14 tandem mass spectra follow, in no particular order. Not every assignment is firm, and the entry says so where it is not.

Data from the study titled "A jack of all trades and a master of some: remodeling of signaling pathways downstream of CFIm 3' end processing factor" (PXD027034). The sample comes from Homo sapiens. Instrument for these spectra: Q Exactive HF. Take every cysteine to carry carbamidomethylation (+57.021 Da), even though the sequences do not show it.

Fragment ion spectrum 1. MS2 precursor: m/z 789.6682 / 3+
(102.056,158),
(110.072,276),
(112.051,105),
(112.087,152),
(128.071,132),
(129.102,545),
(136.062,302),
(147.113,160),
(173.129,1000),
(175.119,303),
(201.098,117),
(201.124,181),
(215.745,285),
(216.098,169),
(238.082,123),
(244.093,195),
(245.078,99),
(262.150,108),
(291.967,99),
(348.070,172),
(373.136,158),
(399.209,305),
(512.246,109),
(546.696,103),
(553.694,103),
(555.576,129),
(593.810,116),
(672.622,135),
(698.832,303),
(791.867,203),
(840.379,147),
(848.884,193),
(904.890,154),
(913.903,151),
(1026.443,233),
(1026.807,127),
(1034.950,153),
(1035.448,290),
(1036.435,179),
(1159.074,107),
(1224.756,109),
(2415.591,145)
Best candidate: unidentified

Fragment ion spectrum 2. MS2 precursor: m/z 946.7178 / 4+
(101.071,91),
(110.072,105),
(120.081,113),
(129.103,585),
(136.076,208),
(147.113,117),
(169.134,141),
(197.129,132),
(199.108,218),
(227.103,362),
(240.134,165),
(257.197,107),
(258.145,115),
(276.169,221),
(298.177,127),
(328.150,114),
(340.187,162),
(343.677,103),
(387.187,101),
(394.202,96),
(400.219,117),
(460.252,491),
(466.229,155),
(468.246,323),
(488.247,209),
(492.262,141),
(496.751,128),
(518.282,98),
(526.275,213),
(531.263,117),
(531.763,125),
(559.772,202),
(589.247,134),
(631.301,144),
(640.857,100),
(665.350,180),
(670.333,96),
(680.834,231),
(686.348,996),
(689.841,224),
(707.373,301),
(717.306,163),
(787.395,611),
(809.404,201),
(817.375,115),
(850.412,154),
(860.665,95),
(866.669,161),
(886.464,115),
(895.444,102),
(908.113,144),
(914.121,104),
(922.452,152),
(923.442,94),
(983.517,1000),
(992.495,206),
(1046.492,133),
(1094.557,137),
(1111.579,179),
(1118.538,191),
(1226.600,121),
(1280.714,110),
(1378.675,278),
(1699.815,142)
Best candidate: no peptide assigned

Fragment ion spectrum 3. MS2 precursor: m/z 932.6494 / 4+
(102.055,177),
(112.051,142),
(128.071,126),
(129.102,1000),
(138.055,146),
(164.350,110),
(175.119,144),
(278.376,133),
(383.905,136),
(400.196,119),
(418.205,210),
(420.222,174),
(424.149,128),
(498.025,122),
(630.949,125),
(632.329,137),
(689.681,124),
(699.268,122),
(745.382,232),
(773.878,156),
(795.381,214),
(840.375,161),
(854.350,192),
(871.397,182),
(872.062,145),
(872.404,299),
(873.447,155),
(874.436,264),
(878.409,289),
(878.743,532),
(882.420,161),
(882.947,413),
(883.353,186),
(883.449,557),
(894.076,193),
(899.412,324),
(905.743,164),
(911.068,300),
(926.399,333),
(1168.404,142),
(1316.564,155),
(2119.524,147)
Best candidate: unknown

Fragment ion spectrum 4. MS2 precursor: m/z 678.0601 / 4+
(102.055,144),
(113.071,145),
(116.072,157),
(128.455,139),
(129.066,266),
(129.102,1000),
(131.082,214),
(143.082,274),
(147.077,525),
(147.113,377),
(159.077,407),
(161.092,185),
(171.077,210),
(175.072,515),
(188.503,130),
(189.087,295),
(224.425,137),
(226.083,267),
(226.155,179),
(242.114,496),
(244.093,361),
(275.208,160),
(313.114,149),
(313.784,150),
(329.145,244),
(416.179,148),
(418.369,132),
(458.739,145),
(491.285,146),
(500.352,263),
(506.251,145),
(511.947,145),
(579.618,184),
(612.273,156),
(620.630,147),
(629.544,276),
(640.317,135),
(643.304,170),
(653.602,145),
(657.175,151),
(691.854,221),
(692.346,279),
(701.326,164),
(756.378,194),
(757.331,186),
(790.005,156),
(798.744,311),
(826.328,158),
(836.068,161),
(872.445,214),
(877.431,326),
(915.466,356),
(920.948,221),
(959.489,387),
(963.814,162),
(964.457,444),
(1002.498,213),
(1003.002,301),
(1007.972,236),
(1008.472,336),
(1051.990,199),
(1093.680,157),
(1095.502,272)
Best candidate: unassigned

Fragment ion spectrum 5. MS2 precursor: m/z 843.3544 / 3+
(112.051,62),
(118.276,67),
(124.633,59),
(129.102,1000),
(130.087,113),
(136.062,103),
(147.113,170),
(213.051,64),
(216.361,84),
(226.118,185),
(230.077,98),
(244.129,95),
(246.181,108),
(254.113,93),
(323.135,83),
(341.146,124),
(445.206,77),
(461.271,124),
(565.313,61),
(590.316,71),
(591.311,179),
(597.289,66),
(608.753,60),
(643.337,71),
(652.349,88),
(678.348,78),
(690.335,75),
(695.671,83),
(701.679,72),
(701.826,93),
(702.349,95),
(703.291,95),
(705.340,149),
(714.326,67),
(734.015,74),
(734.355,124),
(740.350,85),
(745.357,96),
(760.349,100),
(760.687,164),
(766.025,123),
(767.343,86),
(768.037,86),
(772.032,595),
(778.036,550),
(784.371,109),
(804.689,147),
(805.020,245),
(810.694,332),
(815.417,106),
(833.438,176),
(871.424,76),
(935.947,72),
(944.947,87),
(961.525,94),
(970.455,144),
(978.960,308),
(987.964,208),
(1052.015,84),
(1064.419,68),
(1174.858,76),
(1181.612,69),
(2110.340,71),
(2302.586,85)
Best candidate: NDKSEEEQS[Phospho]SSS[Phospho]VKKDETNVK
Conf.: 0.50
Competing matches: NDKSEEEQSSS[Phospho]S[Phospho]VKKDETNVK (confidence 0.15); NDKSEEEQS[Phospho]S[Phospho]SSVKKDETNVK (confidence 0.10); NDKSEEEQS[Phospho]SS[Phospho]SVKKDETNVK (confidence 0.10); anything else (confidence 0.15)
The doubt is over which residue is modified.
Explained peaks for the first candidate:
(112.051,62) <unknown>,
(118.276,67) <unknown>,
(124.633,59) <unknown>,
(129.102,1000) <y1-H2O>,
(130.087,113) <y1-NH3>,
(136.062,103) <unknown>,
(147.113,170) <y1>,
(213.051,64) <b2-NH3>,
(216.361,84) <unknown>,
(226.118,185) <unknown>,
(230.077,98) <b2>,
(244.129,95) <unknown>,
(246.181,108) <y2>,
(254.113,93) <unknown>,
(323.135,83) <unknown>,
(341.146,124) <b3-NH3>,
(445.206,77) <b4>,
(461.271,124) <y4>,
(565.313,61) <y10-H3PO4²⁺>,
(590.316,71) <y5>,
(591.311,179) <unknown>,
(597.289,66) <unknown>,
(608.753,60) <unknown>,
(643.337,71) <unknown>,
(652.349,88) <y12-H3PO4²⁺>,
(678.348,78) <unknown>,
(690.335,75) <unknown>,
(695.671,83) <unknown>,
(701.679,72) <unknown>,
(701.826,93) <unknown>,
(702.349,95) <unknown>,
(703.291,95) <b6>,
(705.340,149) <y6>,
(714.326,67) <unknown>,
(734.015,74) <unknown>,
(734.355,124) <unknown>,
(740.350,85) <unknown>,
(745.357,96) <unknown>,
(760.349,100) <unknown>,
(760.687,164) <unknown>,
(766.025,123) <unknown>,
(767.343,86) <unknown>,
(768.037,86) <unknown>,
(772.032,595) <unknown>,
(778.036,550) <unknown>,
(784.371,109) <unknown>,
(804.689,147) <unknown>,
(805.020,245) <unknown>,
(810.694,332) <parent-H3PO4³⁺>,
(815.417,106) <y7-H2O>,
(833.438,176) <y7>,
(871.424,76) <unknown>,
(935.947,72) <unknown>,
(944.947,87) <unknown>,
(961.525,94) <y8>,
(970.455,144) <unknown>,
(978.960,308) <unknown>,
(987.964,208) <unknown>,
(1052.015,84) <unknown>,
(1064.419,68) <unknown>,
(1174.858,76) <unknown>,
(1181.612,69) <unknown>,
(2110.340,71) <unknown>,
(2302.586,85) <unknown>

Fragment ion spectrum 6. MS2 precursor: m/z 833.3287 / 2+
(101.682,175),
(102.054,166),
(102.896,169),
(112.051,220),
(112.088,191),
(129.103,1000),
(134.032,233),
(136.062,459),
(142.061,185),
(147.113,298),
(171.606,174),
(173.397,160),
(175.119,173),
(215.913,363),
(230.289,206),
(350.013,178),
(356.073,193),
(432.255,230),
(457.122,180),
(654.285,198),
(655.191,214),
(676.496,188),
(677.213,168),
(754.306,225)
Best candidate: unknown

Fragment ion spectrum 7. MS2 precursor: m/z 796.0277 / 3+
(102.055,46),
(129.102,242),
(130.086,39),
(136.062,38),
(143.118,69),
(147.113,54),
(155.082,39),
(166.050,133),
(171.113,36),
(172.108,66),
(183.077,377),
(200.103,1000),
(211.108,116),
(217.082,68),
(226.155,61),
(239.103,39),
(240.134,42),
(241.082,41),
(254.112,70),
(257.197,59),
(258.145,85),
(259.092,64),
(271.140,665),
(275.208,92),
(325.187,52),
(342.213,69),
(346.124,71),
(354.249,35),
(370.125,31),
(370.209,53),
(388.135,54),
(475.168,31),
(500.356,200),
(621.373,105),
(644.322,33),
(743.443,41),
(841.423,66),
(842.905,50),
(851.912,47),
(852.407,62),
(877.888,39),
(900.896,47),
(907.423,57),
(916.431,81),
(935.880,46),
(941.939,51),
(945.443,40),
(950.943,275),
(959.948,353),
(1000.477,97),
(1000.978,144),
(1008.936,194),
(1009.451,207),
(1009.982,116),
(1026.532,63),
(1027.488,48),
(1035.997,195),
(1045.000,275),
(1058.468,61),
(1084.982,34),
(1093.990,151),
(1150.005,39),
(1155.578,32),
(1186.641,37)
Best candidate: AQAVSEEEEEEEGKSSS[Phospho]PKKK
Conf.: 0.70
Competing matches: AQAVSEEEEEEEGKS[Phospho]SSPKKK (confidence 0.15); AQAVSEEEEEEEGKSS[Phospho]SPKKK (confidence 0.15)
The doubt is over which residue is modified.
Explained peaks for the first candidate:
(102.055,46) <imm E>,
(129.102,242) <y1-H2O>,
(130.086,39) <y1-NH3>,
(136.062,38) <unknown>,
(143.118,69) <int AV-CO>,
(147.113,54) <y1>,
(155.082,39) <unknown>,
(166.050,133) <unknown>,
(171.113,36) <int AV>,
(172.108,66) <a2>,
(183.077,377) <b2-NH3>,
(200.103,1000) <b2>,
(211.108,116) <unknown>,
(217.082,68) <int SE>,
(226.155,61) <int PK>,
(239.103,39) <unknown>,
(240.134,42) <int AVS-H2O>,
(241.082,41) <int EE-H2O>,
(254.112,70) <b3-NH3>,
(257.197,59) <y2-H2O>,
(258.145,85) <int AVS>,
(259.092,64) <int EE>,
(271.140,665) <b3>,
(275.208,92) <y2>,
(325.187,52) <unknown>,
(342.213,69) <a4>,
(346.124,71) <int SEE>,
(354.249,35) <int PKK>,
(370.125,31) <int EEE-H2O>,
(370.209,53) <b4>,
(388.135,54) <int EEE>,
(475.168,31) <int SEEE>,
(500.356,200) <y4>,
(621.373,105) <unknown>,
(644.322,33) <unknown>,
(743.443,41) <y7-H3PO4>,
(841.423,66) <y7>,
(842.905,50) <unknown>,
(851.912,47) <y15-H3PO4²⁺>,
(852.407,62) <y15-H3PO4²⁺+i>,
(877.888,39) <unknown>,
(900.896,47) <y15²⁺>,
(907.423,57) <unknown>,
(916.431,81) <y16-H3PO4²⁺>,
(935.880,46) <unknown>,
(941.939,51) <unknown>,
(945.443,40) <unknown>,
(950.943,275) <unknown>,
(959.948,353) <y17-H3PO4²⁺>,
(1000.477,97) <unknown>,
(1000.978,144) <unknown>,
(1008.936,194) <y17²⁺>,
(1009.451,207) <y17²⁺+i>,
(1009.982,116) <unknown>,
(1026.532,63) <y9>,
(1027.488,48) <unknown>,
(1035.997,195) <unknown>,
(1045.000,275) <y19-H3PO4²⁺>,
(1058.468,61) <y18²⁺>,
(1084.982,34) <y19-H2O²⁺>,
(1093.990,151) <y19²⁺>,
(1150.005,39) <unknown>,
(1155.578,32) <y10>,
(1186.641,37) <y11-H3PO4>

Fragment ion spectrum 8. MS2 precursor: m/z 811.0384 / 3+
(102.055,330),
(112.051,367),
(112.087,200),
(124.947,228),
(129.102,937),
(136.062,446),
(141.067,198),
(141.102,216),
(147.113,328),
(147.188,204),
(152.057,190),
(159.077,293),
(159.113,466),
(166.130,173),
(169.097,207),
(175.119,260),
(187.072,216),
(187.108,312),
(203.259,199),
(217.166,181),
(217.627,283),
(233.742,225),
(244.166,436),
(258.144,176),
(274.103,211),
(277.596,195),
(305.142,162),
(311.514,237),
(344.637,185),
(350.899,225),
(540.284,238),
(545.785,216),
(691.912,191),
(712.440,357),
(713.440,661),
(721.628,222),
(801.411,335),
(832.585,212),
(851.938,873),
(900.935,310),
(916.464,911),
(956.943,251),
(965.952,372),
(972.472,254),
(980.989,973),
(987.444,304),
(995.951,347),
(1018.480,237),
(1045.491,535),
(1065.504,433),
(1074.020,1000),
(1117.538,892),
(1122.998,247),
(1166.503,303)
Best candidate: none found

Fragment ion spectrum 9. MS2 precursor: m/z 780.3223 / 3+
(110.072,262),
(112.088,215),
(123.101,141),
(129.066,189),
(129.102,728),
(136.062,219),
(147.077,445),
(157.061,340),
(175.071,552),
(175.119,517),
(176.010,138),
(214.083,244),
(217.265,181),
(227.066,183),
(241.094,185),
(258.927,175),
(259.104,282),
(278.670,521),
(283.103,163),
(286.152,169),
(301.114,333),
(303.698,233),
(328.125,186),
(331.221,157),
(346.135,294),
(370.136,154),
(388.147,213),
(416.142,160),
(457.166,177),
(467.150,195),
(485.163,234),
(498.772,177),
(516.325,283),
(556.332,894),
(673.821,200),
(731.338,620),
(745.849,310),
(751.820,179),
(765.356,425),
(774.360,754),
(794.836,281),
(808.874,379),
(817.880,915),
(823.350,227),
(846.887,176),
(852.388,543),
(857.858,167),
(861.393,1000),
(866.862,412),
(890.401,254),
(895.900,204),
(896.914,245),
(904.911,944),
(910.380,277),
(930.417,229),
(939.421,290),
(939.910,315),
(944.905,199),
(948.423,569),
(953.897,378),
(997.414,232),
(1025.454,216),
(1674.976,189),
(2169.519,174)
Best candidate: unassigned

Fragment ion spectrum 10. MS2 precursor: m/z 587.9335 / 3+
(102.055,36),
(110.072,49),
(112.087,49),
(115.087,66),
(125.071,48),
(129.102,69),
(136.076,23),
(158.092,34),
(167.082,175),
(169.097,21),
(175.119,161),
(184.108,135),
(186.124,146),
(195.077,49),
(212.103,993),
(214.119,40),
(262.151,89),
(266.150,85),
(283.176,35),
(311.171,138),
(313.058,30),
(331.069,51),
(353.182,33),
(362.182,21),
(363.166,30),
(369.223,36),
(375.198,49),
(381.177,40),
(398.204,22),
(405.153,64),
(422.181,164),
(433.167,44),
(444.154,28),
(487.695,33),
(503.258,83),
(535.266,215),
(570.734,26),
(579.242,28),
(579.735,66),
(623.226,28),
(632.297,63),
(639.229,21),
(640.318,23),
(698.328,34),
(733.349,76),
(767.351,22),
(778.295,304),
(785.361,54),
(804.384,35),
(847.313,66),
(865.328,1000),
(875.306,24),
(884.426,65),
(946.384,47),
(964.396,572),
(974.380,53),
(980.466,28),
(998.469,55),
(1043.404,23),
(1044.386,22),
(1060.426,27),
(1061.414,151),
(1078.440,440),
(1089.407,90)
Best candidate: unassigned

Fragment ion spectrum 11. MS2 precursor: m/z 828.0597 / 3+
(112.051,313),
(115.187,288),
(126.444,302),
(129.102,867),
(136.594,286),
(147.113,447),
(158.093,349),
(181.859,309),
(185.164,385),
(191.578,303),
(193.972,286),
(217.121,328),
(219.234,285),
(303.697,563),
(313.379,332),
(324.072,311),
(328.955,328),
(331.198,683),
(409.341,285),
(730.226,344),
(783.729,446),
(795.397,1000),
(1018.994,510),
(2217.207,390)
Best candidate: unknown

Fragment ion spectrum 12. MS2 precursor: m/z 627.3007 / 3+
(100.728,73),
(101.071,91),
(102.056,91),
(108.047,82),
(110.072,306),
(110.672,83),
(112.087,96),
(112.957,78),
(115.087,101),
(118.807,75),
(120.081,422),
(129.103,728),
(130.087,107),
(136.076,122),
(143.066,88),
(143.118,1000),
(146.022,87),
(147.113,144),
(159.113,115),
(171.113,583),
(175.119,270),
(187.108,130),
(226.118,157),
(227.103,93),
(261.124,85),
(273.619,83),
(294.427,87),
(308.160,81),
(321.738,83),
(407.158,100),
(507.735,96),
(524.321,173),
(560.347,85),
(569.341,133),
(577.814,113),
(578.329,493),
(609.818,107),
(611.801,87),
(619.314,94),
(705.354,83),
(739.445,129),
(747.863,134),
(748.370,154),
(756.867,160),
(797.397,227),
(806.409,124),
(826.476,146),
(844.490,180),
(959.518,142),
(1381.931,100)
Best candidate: unidentified

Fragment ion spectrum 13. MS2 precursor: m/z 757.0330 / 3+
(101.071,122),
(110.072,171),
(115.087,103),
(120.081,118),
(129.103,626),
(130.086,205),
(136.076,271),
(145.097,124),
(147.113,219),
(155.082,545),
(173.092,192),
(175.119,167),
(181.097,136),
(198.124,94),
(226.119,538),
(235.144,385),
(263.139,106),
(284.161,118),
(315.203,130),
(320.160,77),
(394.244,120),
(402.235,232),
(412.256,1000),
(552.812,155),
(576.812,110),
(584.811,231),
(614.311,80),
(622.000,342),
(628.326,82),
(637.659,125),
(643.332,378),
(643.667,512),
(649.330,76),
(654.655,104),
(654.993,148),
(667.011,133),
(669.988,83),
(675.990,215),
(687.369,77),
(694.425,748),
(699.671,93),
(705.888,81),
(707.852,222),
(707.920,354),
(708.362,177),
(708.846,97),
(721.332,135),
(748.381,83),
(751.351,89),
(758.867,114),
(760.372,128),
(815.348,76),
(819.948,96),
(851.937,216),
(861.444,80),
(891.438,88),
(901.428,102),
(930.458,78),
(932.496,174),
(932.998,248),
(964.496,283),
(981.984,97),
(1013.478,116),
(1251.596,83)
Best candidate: ATAPQTQHVS[Phospho]PM[Oxidation]RQVEPPAK
Conf.: 0.60
Competing matches: ATAPQT[Phospho]QHVSPM[Oxidation]RQVEPPAK (confidence 0.30)
The doubt is over which residue is modified.
Explained peaks for the first candidate:
(101.071,122) <imm Q>,
(110.072,171) <imm H>,
(115.087,103) <unknown>,
(120.081,118) <unknown>,
(129.103,626) <y1-H2O>,
(130.086,205) <y1-NH3>,
(136.076,271) <unknown>,
(145.097,124) <a2>,
(147.113,219) <y1>,
(155.082,545) <b2-H2O>,
(173.092,192) <b2>,
(175.119,167) <unknown>,
(181.097,136) <unknown>,
(198.124,94) <unknown>,
(226.119,538) <b3-H2O>,
(235.144,385) <unknown>,
(263.139,106) <unknown>,
(284.161,118) <unknown>,
(315.203,130) <y3>,
(320.160,77) <unknown>,
(394.244,120) <y4-H2O>,
(402.235,232) <unknown>,
(412.256,1000) <y4>,
(552.812,155) <y10-CH4SO²⁺>,
(576.812,110) <unknown>,
(584.811,231) <y10²⁺>,
(614.311,80) <unknown>,
(622.000,342) <unknown>,
(628.326,82) <int PM[Oxidation]RQV>,
(637.659,125) <unknown>,
(643.332,378) <unknown>,
(643.667,512) <unknown>,
(649.330,76) <unknown>,
(654.655,104) <unknown>,
(654.993,148) <unknown>,
(667.011,133) <unknown>,
(669.988,83) <unknown>,
(675.990,215) <y17³⁺>,
(687.369,77) <unknown>,
(694.425,748) <unknown>,
(699.671,93) <y18³⁺>,
(705.888,81) <unknown>,
(707.852,222) <unknown>,
(707.920,354) <unknown>,
(708.362,177) <unknown>,
(708.846,97) <y12-H2O²⁺>,
(721.332,135) <unknown>,
(748.381,83) <unknown>,
(751.351,89) <unknown>,
(758.867,114) <unknown>,
(760.372,128) <unknown>,
(815.348,76) <unknown>,
(819.948,96) <unknown>,
(851.937,216) <y15-H3PO4²⁺>,
(861.444,80) <unknown>,
(891.438,88) <unknown>,
(901.428,102) <unknown>,
(930.458,78) <unknown>,
(932.496,174) <unknown>,
(932.998,248) <unknown>,
(964.496,283) <y17-H3PO4²⁺>,
(981.984,97) <unknown>,
(1013.478,116) <y17²⁺>,
(1251.596,83) <unknown>

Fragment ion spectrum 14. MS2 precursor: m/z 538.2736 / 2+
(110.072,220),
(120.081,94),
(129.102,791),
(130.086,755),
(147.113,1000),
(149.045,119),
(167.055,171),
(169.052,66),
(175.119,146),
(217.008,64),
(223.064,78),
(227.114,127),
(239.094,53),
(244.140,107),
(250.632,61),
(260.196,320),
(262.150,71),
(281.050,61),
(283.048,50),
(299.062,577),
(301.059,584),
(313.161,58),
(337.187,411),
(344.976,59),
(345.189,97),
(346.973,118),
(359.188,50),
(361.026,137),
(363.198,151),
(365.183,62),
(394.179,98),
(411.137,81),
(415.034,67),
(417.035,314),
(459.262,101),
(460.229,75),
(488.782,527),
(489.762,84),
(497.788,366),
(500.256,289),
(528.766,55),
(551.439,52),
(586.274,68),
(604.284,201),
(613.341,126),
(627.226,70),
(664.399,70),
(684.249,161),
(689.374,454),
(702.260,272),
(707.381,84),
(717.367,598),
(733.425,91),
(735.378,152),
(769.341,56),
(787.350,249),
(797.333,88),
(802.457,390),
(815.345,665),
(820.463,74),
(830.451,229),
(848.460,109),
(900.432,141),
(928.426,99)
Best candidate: unassigned